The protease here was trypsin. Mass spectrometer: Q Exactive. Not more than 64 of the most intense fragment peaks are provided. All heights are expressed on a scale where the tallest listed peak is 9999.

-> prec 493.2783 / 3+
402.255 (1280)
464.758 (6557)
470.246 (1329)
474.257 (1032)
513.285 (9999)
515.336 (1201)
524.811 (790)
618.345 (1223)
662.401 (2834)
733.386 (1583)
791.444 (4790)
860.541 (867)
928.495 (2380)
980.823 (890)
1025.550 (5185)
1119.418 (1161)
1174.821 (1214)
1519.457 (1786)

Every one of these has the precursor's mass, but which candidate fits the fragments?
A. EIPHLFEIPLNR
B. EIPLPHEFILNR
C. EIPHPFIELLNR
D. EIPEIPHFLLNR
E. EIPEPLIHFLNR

Option B: EIPLPHEFILNR.

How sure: 0.99
Identified fragments:
- 464.76: y7(2+)
- 513.29: y8(2+)
- 515.34: y4
- 618.35: y10(2+)
- 662.40: y5
- 791.44: y6
- 928.50: y7
- 1025.55: y8